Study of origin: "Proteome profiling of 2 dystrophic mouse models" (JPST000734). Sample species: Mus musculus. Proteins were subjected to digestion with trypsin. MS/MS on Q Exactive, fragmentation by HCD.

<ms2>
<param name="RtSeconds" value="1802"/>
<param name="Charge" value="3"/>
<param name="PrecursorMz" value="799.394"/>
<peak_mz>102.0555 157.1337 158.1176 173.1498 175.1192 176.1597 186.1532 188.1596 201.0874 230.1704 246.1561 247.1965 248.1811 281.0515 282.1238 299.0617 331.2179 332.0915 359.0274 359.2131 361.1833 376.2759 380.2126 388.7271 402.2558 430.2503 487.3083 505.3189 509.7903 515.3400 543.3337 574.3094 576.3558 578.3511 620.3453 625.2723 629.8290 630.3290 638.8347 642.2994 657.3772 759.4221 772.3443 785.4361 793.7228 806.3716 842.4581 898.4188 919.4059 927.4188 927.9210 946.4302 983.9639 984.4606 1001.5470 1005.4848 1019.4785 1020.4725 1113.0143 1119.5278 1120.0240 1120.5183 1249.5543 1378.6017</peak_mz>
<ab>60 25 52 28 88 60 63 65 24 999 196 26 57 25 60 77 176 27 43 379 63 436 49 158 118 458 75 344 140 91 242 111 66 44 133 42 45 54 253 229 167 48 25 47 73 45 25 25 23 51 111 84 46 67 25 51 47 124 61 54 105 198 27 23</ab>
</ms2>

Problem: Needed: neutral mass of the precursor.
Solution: 2395.160 Da, the result of (m/z minus 1.00728) times 3.

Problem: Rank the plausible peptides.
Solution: (tmt)-EAINQGM(diox)DEELERDEK(tmt) [very likely, 90%]

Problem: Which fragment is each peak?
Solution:
- 376.2759: y1
- 505.3189: y2
- 620.3453: y3
- 388.7271: y4++
- 509.7903: y6++
- 574.3094: y7++
- 638.8347: y8++
- 806.3716: y11++
- 927.4188: y13++
- 983.9639: y14++
- 1019.4785: y15++
- 359.2131: b1
- 430.2503: b2
- 543.3337: b3
- 657.3772: b4
- 785.4361: b5
- 842.4581: b6
- 1005.4848: b7
- 1120.5183: b8
- 1249.5543: b9
- 1378.6017: b10
- 946.4302: b14++
- 487.3083: y2-H2O
- 759.4221: y4-NH3
- 380.2126: y4-NH3++
- 1001.5470: y6-NH3
- 629.8290: y8-H2O++
- 331.2179: a1
- 402.2558: a2
- 515.3400: a3
- 793.7228: prec-NH3+++
- 102.0555: immonium E
- 230.1704: whole tag
- 630.3290: y8-H2O++ iso1
- 927.9210: y13++ iso1
- 984.4606: y14++ iso1

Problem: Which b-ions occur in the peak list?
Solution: b1, b2, b3, b4, b5, b6, b7, b8, b9, b10 and b14.

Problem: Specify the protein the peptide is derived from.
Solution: Pyruvate dehydrogenase E1 component subunit beta, mitochondrial (Pdhb, Q9D051), residues 37 to 52.